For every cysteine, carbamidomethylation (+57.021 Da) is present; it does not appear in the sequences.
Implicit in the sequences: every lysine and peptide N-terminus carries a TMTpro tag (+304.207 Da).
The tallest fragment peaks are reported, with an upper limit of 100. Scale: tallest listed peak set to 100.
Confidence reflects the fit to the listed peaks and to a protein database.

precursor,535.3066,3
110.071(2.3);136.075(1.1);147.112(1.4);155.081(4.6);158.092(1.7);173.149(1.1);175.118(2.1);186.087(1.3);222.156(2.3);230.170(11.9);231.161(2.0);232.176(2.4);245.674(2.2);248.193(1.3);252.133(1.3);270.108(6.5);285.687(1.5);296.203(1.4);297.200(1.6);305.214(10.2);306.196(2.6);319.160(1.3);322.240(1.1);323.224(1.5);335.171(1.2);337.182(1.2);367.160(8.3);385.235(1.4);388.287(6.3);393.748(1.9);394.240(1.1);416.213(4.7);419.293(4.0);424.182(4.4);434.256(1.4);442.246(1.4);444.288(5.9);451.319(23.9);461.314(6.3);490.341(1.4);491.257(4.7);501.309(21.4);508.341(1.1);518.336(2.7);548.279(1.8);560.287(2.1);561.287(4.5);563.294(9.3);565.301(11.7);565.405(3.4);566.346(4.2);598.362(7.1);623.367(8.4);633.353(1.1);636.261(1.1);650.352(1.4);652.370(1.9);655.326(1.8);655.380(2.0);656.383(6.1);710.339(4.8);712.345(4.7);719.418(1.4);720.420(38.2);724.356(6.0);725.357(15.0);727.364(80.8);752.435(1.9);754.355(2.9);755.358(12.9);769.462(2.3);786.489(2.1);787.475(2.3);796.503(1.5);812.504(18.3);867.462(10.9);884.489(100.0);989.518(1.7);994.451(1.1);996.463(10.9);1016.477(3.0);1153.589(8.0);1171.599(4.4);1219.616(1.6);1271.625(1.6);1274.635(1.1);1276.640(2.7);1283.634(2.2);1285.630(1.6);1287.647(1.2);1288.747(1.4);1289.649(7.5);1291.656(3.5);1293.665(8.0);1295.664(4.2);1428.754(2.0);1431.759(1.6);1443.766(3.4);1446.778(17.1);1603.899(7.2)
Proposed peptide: RGPPGDPGDK [0.99]
Molecular formula: C57[13C]14H116N16[15N]4O21; Precursor mass error: +0.3 ppm; Matched intensity: 45%; Backbone bonds with an ion: 8 of 9; Taxon: Mus musculus; Residues whose order the peaks leave open: P4-G5
Peaks accounted for: 231.16 b1++; 252.13 int. GPP; 270.11 int. PGD; 305.21 cleaved tag; 367.16 int. PPGD; 385.24 b5++; 424.18 int. PGDPG; 451.32 y1; 461.31 b1; 490.34 a2; 501.31 b2-NH3; 518.34 b2; 563.29 y9-H2O++; 566.35 y2; 598.36 b3-NH3; 623.37 y3; 720.42 y4; 752.44 b5-NH3; 769.46 b5; 867.46 b6-NH3; 884.49 b6; 989.52 y7; 1153.59 b9; 1603.90 precursor

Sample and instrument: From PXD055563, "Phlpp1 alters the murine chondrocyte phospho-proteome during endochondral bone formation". The sample is from Mus musculus. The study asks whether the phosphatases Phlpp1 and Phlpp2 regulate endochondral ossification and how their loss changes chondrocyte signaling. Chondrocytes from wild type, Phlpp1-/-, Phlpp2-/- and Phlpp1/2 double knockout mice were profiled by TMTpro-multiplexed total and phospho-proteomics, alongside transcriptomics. Sample details: material: chondrocytes; extract: total protein (unenriched); fraction: 12. The digesting enzyme was trypsin. Data acquired on Orbitrap Fusion Lumos.